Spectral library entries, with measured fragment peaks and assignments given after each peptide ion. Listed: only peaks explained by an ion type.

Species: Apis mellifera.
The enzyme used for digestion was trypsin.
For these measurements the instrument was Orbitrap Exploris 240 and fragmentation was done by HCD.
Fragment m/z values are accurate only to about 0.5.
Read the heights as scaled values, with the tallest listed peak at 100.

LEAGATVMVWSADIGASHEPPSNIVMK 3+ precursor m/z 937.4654
147.20 17 y1
159.14 27 W immonium
215.23 52 a2
243.20 57 b2
278.29 24 y2
286.28 10 a3
314.27 15 b3
371.26 9 b4
377.27 17 y3
414.29 15 a5
442.28 14 b5
525.33 12 b6-18
624.35 10 b7-18
740.50 11 y14^2+
788.54 9 y7
885.57 100 y8
886.60 48 y8 iso1
1014.63 11 y9
1151.65 12 y10
1238.76 11 y11
1366.82 19 y13
1367.81 12 y13 iso1
Probability correct: 0.99

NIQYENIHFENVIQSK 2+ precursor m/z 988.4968
147.13 19 y1
200.20 100 a2
216.23 17 y2-18
228.25 40 b2
234.22 38 y2
339.31 11 b3-17
344.26 25 y3-18
345.20 32 y3-17
356.25 37 b3
362.24 42 y3
475.36 21 y4
631.23 17 b5-17
688.48 11 y6
875.55 11 b7
964.55 22 y8
1101.63 34 y9
1102.59 19 y9 iso1
1402.70 12 b11
Probability correct: 0.99

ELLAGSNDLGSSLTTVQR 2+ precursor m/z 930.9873
157.18 17 y1-18
175.13 33 y1
215.22 73 a2
225.14 22 b2-18
243.20 76 b2
286.18 14 y2-17
303.22 24 y2
338.29 20 b3-18
356.27 27 b3
409.25 17 b4-18
503.40 16 y4
604.40 20 y5
717.45 19 y6
804.48 29 y7
891.59 23 y8
948.60 100 y9
949.59 27 y9 iso1
1061.66 46 y10
1062.60 19 y10 iso1
1176.66 25 y11
1290.75 20 y12
1434.89 45 y14
1435.84 27 y14 iso1
1505.94 25 y15
1506.91 20 y15 iso1
Probability correct: 0.99

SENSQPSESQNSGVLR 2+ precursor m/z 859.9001
157.12 2 y1-18
175.21 7 y1
189.19 12 a2
217.19 25 b2
288.29 5 y2
313.21 9 b3-18
331.20 11 b3
400.21 12 b4-18
418.29 14 b4
419.22 2 b4 iso1
444.34 4 y4
528.28 5 b5-18
529.32 5 b5-17
531.39 4 y5
546.34 2 b5
587.42 2 y11^2+
645.47 5 y6
773.51 4 y7
843.52 2 y8-17
989.63 4 y9
990.64 3 y9 iso1
1076.70 8 y10
1077.67 4 y10 iso1
1155.68 5 y11-18
1156.67 7 y11-17
1157.69 3 y11-17 iso1
1173.76 100 y11
1174.69 74 y11 iso1
1284.77 4 y12-17
1301.77 3 y12
1302.71 3 y12 iso1
1388.78 3 y13
1389.74 3 y13 iso1
Probability correct: 0.99

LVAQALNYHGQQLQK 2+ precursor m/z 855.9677
136.13 47 Y immonium
147.20 28 y1
185.24 95 a2
213.14 100 b2
257.23 29 y2-18
258.28 36 y2-17
284.24 28 b3
370.25 27 y3-18
384.26 26 a4
701.46 43 y6
838.54 53 y7
1001.53 16 y8
1098.55 17 y9-17
1115.66 28 y9
1299.84 22 y11
Probability correct: 0.99

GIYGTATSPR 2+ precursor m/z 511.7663
136.13 100 Y immonium
143.20 47 a2
157.15 14 y1-18
171.17 16 b2
175.25 44 y1
266.27 8 y5^2+
272.21 12 y2
342.24 13 y3-17
359.31 56 y3
460.22 16 y4
531.33 15 y5
632.44 17 y6
689.48 36 y7
690.41 8 y7 iso1
852.49 24 y8
853.41 7 y8 iso1
Probability correct: 0.99